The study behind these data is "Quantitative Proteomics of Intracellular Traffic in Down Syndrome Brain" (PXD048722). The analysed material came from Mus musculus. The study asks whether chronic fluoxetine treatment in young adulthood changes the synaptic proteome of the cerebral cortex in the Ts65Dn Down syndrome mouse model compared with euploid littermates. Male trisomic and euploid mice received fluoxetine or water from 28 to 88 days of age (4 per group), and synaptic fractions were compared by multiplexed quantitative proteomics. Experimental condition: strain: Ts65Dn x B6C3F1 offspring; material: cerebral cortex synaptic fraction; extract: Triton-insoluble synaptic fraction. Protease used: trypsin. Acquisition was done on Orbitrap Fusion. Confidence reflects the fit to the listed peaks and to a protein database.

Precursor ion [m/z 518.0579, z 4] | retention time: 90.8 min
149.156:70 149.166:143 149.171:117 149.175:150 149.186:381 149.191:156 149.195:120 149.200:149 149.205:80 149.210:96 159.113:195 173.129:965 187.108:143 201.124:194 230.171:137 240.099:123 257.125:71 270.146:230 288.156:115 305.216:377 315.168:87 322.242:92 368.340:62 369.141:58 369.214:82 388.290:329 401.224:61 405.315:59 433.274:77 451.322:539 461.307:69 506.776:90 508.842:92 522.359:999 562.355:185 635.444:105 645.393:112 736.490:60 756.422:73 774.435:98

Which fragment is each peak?
y1 +K[TMTpro] = 451.322 | y2 +A = 522.359 | y3 +I = 635.444 | y4 +T = 736.490 | y5^2+ +E = 433.274 | b2 +SI = 201.124 | b3 +S = 288.156 | b11^2+ = 774.435 | b3-H2O = 270.146 | b4-H2O = 369.214 | a2 = 173.129 | int(SV-CO) = 159.113 | int(SV) = 187.108 | int(QQ) = 257.125 | int(SVQ) = 315.168 | int(EK[TMTpro]) = 562.355 | tag ion = 305.216

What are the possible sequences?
{"SISVQQEK[TMTpro]ETIAK[TMTpro]": 0.99}

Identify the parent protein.
ATP synthase peripheral stalk subunit b, mitochondrial (Atp5pb, Q9CQQ7), residues 226 to 238.

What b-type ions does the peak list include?
b2, b3 and b11.

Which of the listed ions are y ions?
y1, y2, y3, y4 and y5.

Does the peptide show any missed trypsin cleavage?
1 altogether: after K8.